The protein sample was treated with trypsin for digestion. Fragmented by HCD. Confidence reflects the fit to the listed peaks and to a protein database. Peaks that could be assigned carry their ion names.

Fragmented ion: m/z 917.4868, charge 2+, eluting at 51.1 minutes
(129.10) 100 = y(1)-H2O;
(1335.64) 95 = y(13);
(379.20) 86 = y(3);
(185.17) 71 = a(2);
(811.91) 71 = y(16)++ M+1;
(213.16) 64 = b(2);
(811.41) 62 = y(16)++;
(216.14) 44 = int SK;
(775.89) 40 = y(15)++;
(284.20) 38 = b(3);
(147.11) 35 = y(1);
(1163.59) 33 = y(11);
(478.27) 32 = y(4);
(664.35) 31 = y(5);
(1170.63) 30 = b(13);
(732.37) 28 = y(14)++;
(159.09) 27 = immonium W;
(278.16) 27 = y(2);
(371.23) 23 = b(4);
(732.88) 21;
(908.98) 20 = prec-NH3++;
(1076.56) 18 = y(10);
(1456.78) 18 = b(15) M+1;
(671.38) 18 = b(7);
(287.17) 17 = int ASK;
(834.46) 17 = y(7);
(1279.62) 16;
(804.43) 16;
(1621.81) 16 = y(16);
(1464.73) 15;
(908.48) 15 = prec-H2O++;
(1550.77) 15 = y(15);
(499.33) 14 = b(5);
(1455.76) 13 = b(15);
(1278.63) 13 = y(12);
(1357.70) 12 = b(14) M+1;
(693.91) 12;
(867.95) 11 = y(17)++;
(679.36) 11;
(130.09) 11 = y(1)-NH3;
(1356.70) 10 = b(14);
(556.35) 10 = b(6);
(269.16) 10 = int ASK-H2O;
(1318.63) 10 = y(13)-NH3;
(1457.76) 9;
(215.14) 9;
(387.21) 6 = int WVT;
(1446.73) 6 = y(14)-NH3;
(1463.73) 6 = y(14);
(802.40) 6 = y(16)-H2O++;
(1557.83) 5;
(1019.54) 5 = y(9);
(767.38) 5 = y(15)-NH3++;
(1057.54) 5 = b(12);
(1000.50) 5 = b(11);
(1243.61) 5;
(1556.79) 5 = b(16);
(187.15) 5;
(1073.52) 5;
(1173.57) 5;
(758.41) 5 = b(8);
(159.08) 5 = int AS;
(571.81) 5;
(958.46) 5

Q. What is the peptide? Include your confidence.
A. VIASKGDSGGQGLWVTMK (99%)

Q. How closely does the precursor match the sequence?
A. The expected m/z is 917.4800, making the error +7.4 ppm.

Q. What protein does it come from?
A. Dedicator of cytokinesis protein 2 (DOCK2, Q92608), residues 367 to 384.

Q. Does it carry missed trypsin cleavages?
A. 1, located after K5.